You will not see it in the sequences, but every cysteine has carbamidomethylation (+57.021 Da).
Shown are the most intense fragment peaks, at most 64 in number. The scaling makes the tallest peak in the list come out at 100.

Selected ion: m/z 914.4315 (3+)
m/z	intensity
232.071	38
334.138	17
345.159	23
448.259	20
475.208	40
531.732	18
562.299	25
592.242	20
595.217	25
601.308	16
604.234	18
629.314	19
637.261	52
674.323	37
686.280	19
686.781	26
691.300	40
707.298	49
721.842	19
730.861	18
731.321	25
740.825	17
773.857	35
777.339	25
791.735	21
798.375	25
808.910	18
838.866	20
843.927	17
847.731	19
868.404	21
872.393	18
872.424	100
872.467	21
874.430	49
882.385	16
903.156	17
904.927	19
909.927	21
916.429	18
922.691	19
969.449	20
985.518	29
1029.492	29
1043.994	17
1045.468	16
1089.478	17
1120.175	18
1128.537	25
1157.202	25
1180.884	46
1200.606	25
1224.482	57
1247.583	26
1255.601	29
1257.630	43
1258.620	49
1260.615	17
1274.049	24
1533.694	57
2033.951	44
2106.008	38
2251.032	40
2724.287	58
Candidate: ACIEYASENADFIGNTLFYNMIGK [0.90]
Molecular formula: C122H181N29O39S2
Calculated monoisotopic mass: 2740.2513 Da
Explained intensity: 34%
Bonds covered: 11 of 23
Ion assignments:
232.071	38	b2
334.138	17	internal-ADF
345.159	23	b3
448.259	20	y4
475.208	40	none
531.732	18	none
562.299	25	y5
592.242	20	none
595.217	25	none
601.308	16	none
604.234	18	none
629.314	19	y11²⁺
637.261	52	b5
674.323	37	none
686.280	19	none
686.781	26	none
691.300	40	none
707.298	49	none
721.842	19	none
730.861	18	none
731.321	25	none
740.825	17	none
773.857	35	none
777.339	25	b7-H2O
791.735	21	none
798.375	25	none
808.910	18	none
838.866	20	none
843.927	17	y15-NH3²⁺
847.731	19	none
868.404	21	none
872.393	18	none
872.424	100	y7
872.467	21	none
874.430	49	none
882.385	16	none
903.156	17	none
904.927	19	none
909.927	21	none
916.429	18	none
922.691	19	none
969.449	20	none
985.518	29	y8
1029.492	29	none
1043.994	17	y19-H2O²⁺
1045.468	16	none
1089.478	17	none
1120.175	18	none
1128.537	25	none
1157.202	25	none
1180.884	46	none
1200.606	25	y10
1224.482	57	b11
1247.583	26	none
1255.601	29	y22²⁺
1257.630	43	y11
1258.620	49	none
1260.615	17	none
1274.049	24	none
1533.694	57	none
2033.951	44	y18
2106.008	38	none
2251.032	40	y20-NH3
2724.287	58	none

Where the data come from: The study characterises the proteome of rainbow trout coelomic fluid and looks for proteins that explain why salmonid eggs stay viable after ovulation. Coelomic fluid from three salmonid species was compared with ovarian fluid from non-salmonid fishes. Rainbow trout coelomic fluid was also fractionated by gel filtration and anion exchange, and the fractions that preserved egg viability were analysed. Enzyme used for proteolysis: trypsin. MS/MS acquired on timsTOF Pro.